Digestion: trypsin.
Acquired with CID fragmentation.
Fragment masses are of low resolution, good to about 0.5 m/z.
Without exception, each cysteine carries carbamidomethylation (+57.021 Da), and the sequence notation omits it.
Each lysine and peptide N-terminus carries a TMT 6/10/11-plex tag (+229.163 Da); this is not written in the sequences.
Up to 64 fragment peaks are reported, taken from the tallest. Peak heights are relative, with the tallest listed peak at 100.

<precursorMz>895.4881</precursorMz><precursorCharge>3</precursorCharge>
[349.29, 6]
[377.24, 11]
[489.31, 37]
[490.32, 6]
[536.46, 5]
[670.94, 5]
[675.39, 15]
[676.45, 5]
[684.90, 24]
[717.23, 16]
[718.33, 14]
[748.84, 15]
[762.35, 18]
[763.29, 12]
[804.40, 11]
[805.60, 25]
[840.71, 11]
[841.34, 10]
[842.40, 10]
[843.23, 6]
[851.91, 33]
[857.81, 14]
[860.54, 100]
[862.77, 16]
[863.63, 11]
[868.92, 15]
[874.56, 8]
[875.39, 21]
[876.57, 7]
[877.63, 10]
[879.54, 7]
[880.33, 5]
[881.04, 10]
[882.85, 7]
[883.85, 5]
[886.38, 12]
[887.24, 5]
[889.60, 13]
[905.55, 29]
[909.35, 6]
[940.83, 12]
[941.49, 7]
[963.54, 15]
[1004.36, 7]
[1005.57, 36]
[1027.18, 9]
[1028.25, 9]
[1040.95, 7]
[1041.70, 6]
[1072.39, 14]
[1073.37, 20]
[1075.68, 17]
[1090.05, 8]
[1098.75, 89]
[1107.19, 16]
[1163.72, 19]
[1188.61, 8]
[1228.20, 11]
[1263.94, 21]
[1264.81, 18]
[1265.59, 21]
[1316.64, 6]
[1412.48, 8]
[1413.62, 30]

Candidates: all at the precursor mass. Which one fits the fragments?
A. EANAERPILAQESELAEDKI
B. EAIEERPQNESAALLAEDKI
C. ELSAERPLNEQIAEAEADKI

Option C.

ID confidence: 99%
Explained peaks: 489.31 -> y2+; 675.39 -> y4+; 804.40 -> y5+; 875.39 -> y6+; 1004.36 -> y7+; 1075.68 -> y8+; 1188.61 -> y9+; 1316.64 -> y10+; 963.54 -> y15++; 1028.25 -> y16++; 1107.19 -> y18++; 1163.72 -> y19++; 684.90 -> b10++; 748.84 -> b11++; 805.60 -> b12++; 841.34 -> b13++; 905.55 -> b14++; 940.83 -> b15++; 1005.57 -> b16++; 1040.95 -> b17++; 1098.75 -> b18++; 851.91 -> b19+++; 889.60 -> precursor-H2O+++; 490.32 -> y2+ 13C; 676.45 -> y4+ 13C; 876.57 -> y6+ 13C